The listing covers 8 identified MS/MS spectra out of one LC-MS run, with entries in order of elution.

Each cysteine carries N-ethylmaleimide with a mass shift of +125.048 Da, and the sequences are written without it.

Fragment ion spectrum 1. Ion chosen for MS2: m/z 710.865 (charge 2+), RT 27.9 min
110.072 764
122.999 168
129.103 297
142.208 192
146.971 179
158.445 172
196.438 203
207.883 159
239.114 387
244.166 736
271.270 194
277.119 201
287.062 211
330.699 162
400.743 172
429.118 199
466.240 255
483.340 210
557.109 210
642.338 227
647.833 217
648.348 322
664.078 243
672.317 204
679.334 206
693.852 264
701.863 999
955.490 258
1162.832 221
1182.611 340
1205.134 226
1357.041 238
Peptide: HTQVYYKEQPK
Assignment confidence: high, 90%
Theoretical neutral mass: 1419.7147 Da; Protein match: Midasin (Dmel\CG13185, A8DYB0); Position in protein: 3644-3654
Annotated peaks: imm. H at 110.072, y1-H2O at 129.103, b2 at 239.114, y2 at 244.166, b4 at 466.240, y10(2+) at 642.338, precursor-H2O(2+) at 701.863, y7 at 955.490, y9 at 1182.611

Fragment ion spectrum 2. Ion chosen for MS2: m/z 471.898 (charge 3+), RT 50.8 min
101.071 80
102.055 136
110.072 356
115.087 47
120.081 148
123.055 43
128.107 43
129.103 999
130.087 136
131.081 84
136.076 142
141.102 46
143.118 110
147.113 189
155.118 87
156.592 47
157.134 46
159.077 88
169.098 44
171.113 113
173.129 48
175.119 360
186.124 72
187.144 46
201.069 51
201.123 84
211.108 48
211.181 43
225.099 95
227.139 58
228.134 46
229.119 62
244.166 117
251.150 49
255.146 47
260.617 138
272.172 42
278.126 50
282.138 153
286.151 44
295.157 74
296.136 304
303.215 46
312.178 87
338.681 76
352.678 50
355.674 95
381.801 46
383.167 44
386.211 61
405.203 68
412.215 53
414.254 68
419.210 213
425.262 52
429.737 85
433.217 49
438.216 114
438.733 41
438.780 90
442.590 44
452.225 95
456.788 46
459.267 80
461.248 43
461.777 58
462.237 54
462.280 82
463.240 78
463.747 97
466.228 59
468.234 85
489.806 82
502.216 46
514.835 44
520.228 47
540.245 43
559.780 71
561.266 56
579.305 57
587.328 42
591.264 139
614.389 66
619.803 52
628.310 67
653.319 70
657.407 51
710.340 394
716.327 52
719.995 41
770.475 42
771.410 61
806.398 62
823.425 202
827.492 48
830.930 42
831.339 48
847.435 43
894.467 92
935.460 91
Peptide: TGHSHALGCLHR
Assignment confidence: very high, 99%
Theoretical neutral mass: 1412.6732 Da
Annotated peaks: imm. H at 110.072, a2 at 131.081, y2(2+) at 156.592, b2 at 159.077, y1 at 175.119, b5(2+) at 260.617, b3-H2O at 278.126, b3 at 296.136, y2 at 312.178, b7(2+) at 352.678, y5(2+) at 355.674, b4 at 383.167, y6(2+) at 412.215, y10(3+) at 419.210, y3 at 425.262, y11(3+) at 438.216, precursor-NH3(3+) at 466.228, b5-H2O at 502.216, b5 at 520.228, y9(2+) at 559.780, b6 at 591.264, y10(2+) at 628.310, y4 at 653.319, y5 at 710.340, y6-NH3 at 806.398, y6 at 823.425, y7 at 894.467

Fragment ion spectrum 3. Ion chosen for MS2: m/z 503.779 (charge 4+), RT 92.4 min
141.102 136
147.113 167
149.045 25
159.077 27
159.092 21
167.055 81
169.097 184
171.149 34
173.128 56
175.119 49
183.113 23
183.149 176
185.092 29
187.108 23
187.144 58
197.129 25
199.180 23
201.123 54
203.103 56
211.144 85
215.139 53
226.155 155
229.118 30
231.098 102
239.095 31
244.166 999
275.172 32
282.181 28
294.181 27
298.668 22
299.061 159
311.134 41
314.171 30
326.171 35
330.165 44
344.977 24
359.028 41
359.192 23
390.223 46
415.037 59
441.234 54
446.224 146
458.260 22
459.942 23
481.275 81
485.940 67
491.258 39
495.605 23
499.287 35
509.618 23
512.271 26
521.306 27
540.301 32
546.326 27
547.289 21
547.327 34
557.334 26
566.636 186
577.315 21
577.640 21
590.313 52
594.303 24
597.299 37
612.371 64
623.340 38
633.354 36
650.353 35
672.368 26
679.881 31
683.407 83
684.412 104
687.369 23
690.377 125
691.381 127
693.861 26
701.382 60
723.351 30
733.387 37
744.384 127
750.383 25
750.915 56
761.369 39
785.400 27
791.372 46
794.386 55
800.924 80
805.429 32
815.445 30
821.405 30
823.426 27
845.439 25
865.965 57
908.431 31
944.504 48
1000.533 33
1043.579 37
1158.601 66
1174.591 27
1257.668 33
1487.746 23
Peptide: APITEVSASKDKDIVVDPK
Assignment confidence: very high, 99%
Theoretical neutral mass: 2011.0837 Da; Protein match: Protein 4.1 homolog (cora, Q9V8R9); Position in protein: 1107-1125
Annotated peaks: a2 at 141.102, y1 at 147.113, b2 at 169.097, y2-H2O at 226.155, y2 at 244.166, b3 at 282.181, VVD internal at 314.171, TEV internal at 330.165, y3 at 359.192, y4-NH3 at 441.234, y4 at 458.260, b5 at 512.271, y5-NH3 at 540.301, y5 at 557.334, y16(3+) at 577.640, b17(3+) at 590.313, y13(2+) at 701.382, y14(2+) at 750.915, y15(2+) at 815.445, y16(2+) at 865.965

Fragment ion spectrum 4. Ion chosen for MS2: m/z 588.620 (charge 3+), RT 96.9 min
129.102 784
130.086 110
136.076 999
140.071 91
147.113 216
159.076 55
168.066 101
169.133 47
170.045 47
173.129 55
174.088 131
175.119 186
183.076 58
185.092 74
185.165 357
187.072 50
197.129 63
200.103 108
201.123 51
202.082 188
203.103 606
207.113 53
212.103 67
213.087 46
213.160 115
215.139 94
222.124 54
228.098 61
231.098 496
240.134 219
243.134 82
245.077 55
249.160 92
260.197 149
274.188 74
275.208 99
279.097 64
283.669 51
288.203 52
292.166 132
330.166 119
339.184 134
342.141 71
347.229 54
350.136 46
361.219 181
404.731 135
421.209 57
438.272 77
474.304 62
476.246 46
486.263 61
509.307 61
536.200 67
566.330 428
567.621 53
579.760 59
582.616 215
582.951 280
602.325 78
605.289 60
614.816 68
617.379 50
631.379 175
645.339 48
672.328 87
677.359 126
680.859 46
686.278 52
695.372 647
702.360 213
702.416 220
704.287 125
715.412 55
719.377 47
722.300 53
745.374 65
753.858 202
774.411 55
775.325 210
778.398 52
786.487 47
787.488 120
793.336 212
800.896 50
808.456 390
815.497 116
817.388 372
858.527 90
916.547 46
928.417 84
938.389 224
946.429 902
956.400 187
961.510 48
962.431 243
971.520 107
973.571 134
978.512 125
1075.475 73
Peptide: EKYDADAYLEGAYKK
Assignment confidence: very high, 99%
Theoretical neutral mass: 1762.8414 Da; Protein match: Kismet, isoform C (kis, B7Z002); Position in protein: 2856-2870
Annotated peaks: y1-H2O at 129.102, y1-NH3 at 130.086, imm. Y at 136.076, y1 at 147.113, b2-H2O at 240.134, y2 at 275.208, y5(2+) at 283.669, y6-H2O(2+) at 339.184, YDA internal at 350.136, y7(2+) at 404.731, b3 at 421.209, y3 at 438.272, y8(2+) at 486.263, y4 at 509.307, y5 at 566.330, precursor-H2O(3+) at 582.616, precursor-NH3(3+) at 582.951, y11(2+) at 614.816, y12(2+) at 672.328, y6-H2O at 677.359, y6 at 695.372, b6-H2O at 704.287, b6 at 722.300, y13(2+) at 753.858, b7-H2O at 775.325, b7 at 793.336, y7 at 808.456, b8-H2O at 938.389, b8 at 956.400, y8 at 971.520
Apparently also in the isolation window: NSGTLAGNISIK/2 at m/z 587.83, with b2 at 202.082, y2 at 260.197, y3 at 347.229, y6 at 631.379, y7 at 702.416, y8 at 815.497, y9 at 916.547, y10 at 973.571

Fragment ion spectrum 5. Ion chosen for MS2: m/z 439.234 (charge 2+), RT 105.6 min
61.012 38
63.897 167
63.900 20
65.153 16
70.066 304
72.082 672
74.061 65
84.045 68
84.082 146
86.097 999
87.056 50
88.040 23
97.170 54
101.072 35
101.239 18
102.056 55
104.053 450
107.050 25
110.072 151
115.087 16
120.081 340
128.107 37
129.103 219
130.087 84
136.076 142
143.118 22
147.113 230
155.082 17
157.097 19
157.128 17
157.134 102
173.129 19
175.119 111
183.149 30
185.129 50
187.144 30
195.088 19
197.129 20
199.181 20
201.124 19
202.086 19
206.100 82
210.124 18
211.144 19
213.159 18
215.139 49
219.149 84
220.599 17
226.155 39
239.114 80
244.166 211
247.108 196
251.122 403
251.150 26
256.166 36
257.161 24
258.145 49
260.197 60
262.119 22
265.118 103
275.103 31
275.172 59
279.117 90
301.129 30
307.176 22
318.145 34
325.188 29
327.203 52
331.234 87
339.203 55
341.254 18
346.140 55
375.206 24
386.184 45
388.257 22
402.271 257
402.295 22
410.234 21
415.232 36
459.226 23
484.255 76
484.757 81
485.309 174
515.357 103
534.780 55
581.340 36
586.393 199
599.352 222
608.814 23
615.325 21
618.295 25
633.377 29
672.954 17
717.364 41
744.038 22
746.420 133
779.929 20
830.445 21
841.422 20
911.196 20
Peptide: MFNPLQK
Assignment confidence: very high, 99%
Theoretical neutral mass: 876.4528 Da
Annotated peaks: imm. P at 70.066, imm. Q-NH3 at 84.045, imm. K-NH3 at 84.082, imm. L/I at 86.097, imm. N at 87.056, imm. Q at 101.072, imm. M at 104.053, imm. F at 120.081, y1-H2O at 129.103, y1-NH3 at 130.087, y1 at 147.113, PL-CO internal at 183.149, PL internal at 211.144, a2 at 251.122, y2-H2O at 257.161, y2-NH3 at 258.145, FN internal at 262.119, y2 at 275.172, b2 at 279.117, NPL internal at 325.188, PLQ internal at 339.203, y3 at 388.257, y4 at 485.309, y5 at 599.352, y6 at 746.420
Apparently also in the isolation window: VFTHLVNEMPK/3 at m/z 438.90, with y2 at 244.166, y3 at 375.206, y5 at 618.295, y6 at 717.364, y7 at 830.445

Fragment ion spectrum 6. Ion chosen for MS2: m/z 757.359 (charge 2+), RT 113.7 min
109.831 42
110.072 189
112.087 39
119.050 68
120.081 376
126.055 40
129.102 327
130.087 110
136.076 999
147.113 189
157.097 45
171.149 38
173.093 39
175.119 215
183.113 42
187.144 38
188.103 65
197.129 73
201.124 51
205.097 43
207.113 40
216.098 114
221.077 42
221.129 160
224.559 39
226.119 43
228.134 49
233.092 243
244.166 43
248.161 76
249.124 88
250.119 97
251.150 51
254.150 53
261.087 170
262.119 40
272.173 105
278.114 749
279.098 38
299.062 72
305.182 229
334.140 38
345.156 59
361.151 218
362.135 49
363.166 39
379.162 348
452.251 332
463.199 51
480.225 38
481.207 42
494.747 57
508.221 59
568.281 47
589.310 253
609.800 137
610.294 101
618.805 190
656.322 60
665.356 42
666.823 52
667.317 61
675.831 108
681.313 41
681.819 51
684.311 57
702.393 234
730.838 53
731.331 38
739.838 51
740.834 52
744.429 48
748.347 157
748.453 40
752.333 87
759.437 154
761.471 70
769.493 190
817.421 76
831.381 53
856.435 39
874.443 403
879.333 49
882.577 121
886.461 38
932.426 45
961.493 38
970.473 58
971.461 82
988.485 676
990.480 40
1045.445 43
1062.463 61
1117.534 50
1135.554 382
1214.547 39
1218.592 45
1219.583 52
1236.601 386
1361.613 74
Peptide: YNTFNGDLHFGTK
Assignment confidence: very high, 99%
Theoretical neutral mass: 1512.6997 Da
Annotated peaks: imm. H at 110.072, imm. F at 120.081, y1-H2O at 129.102, y1-NH3 at 130.087, imm. Y at 136.076, y1 at 147.113, NT-CO internal at 188.103, FG internal at 205.097, NT internal at 216.098, TF-CO internal at 221.129, y2 at 248.161, TF internal at 249.124, a2 at 250.119, LH internal at 251.150, b2-NH3 at 261.087, FN internal at 262.119, b2 at 278.114, y3 at 305.182, NTF-H2O internal at 345.156, b3-H2O at 361.151, b3-NH3 at 362.135, NTF internal at 363.166, b3 at 379.162, y4 at 452.251, y9(2+) at 494.747, b4-H2O at 508.221, y10(2+) at 568.281, y5 at 589.310, y11-H2O(2+) at 609.800, y11-NH3(2+) at 610.294, y11(2+) at 618.805, y12-H2O(2+) at 666.823, y12-NH3(2+) at 667.317, y12(2+) at 675.831, b12(2+) at 684.311, y6 at 702.393, precursor-H2O(2+) at 748.347, y7 at 817.421, y8-H2O at 856.435, y8 at 874.443, y9-H2O at 970.473, y9-NH3 at 971.461, y9 at 988.485, b9-NH3 at 1045.445, b9 at 1062.463, y10-H2O at 1117.534, y10 at 1135.554, y11-H2O at 1218.592, y11-NH3 at 1219.583, y11 at 1236.601

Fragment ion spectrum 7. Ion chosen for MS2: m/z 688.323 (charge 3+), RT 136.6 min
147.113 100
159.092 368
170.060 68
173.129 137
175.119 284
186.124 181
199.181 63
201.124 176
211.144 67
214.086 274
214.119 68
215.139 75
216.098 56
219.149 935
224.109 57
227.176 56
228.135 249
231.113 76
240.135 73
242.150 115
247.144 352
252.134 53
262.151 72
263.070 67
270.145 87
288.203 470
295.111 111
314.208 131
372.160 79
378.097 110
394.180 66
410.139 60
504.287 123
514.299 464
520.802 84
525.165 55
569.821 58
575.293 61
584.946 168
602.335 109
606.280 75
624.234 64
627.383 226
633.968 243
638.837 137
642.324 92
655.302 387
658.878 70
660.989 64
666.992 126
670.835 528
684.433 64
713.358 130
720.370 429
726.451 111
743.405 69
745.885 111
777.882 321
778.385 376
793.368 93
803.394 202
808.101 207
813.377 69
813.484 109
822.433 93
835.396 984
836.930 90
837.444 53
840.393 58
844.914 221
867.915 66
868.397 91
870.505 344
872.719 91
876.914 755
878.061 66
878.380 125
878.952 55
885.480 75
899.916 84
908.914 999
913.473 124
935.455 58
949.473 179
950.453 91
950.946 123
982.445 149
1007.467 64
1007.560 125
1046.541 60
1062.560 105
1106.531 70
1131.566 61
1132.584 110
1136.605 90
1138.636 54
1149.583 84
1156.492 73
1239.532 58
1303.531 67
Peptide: VFM(+15.99)DDVGM(+15.99)EHGSVLPELR
Assignment confidence: very high, 99%
Theoretical neutral mass: 2061.9500 Da; Protein match: E3 ubiquitin-protein ligase hyd (hyd, P51592); Position in protein: 2301-2318
Annotated peaks: y1 at 175.119, LP internal at 211.144, a2 at 219.149, b2 at 247.144, M(+15.99)D internal at 263.070, y2 at 288.203, FM(+15.99) internal at 295.111, M(+15.99)DD internal at 378.097, b3 at 394.180, FM(+15.99)D internal at 410.139, y9(2+) at 504.287, y4 at 514.299, FM(+15.99)DD internal at 525.165, y16(3+) at 606.280, b5 at 624.234, y5 at 627.383, y12-CH4SO(2+) at 638.837, y11(2+) at 642.324, y17(3+) at 655.302, precursor-CH4SO(3+) at 666.992, y12(2+) at 670.835, y13(2+) at 720.370, y6 at 726.451, y14-CH4SO(2+) at 745.885, y14(2+) at 777.882, y14(2+) M+1 at 778.385, y15-CH4SO(2+) at 803.394, y7 at 813.484, y15(2+) at 835.396, y8 at 870.505, y16-CH4SO(2+) at 876.914, y16-H2O(2+) at 899.916, y16(2+) at 908.914, y17-CH4SO(2+) at 950.453, y17(2+) at 982.445, y9 at 1007.560, y10 at 1136.605

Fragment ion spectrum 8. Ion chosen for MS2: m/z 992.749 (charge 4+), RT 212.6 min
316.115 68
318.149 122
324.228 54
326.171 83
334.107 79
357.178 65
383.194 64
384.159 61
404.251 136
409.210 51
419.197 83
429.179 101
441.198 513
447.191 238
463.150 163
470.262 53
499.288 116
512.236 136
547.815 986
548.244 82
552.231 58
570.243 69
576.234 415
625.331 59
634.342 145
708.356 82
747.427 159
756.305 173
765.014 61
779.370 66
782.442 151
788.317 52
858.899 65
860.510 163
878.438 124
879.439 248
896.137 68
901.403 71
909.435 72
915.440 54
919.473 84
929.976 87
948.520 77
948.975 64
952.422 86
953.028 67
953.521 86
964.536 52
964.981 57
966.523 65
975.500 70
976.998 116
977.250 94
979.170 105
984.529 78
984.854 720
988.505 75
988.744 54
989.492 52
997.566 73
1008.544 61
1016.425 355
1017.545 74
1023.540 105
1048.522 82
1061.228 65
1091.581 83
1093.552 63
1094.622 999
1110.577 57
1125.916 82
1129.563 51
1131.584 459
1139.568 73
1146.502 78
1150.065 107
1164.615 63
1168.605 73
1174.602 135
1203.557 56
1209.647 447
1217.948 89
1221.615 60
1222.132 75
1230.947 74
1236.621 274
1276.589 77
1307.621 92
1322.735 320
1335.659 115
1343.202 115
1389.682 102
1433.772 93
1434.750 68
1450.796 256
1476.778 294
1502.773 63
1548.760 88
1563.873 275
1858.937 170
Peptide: LM(+15.99)GEEPDLDPGINKDFFENNILQLDPHLLTESGIK
Assignment confidence: very high, 99%
Theoretical neutral mass: 3966.9561 Da; Protein match: Probable ubiquitin carboxyl-terminal hydrolase FAF (faf, P55824); Position in protein: 780-814
Annotated peaks: GEE internal at 316.115, b3 at 318.149, PDL internal at 326.171, M(+15.99)GE internal at 334.107, QLD internal at 357.178, b4-CH4SO at 383.194, y4 at 404.251, a4 at 419.197, b4-H2O at 429.179, PDLD internal at 441.198, b4 at 447.191, M(+15.99)GEE internal at 463.150, LQLD internal at 470.262, y9(2+) at 499.288, b5-CH4SO at 512.236, y10(2+) at 547.815, b5 at 576.234, PGINKD internal at 625.331, y6 at 634.342, y7 at 747.427, y14(2+) at 782.442, b7 at 788.317, y8 at 860.510, b8 at 901.403, b9-CH4SO at 952.422, y17(2+) at 953.028, y26(3+) at 984.854, y9 at 997.566, y18-H2O(2+) at 1008.544, b9 at 1016.425, y18(2+) at 1017.545, y10 at 1094.622, y30(3+) at 1131.584, b20(2+) at 1146.502, y20(2+) at 1164.615, y31(3+) at 1174.602, y11 at 1209.647, y21(2+) at 1222.132, y33(3+) at 1236.621, y12 at 1322.735, y23(2+) at 1343.202, y13-NH3 at 1433.772, y13 at 1450.796, y26(2+) at 1476.778, y14 at 1563.873

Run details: Material from Drosophila melanogaster was analysed. The study asks how the E3 ubiquitin ligase Hakai contributes to the m6A mRNA methyltransferase complex in Drosophila S2R+ cells. Proteome analyses compared Hakai-depleted cells with lacZ dsRNA control cells using SILAC forward and reverse label swaps, and label-free proteomes were acquired for control knockdowns. Recorded for this sample: strain: S2R+; material: cells; genotype: control knockdown (lacZ dsRNA). The digesting enzyme was trypsin. Setup: Q Exactive Plus, HCD.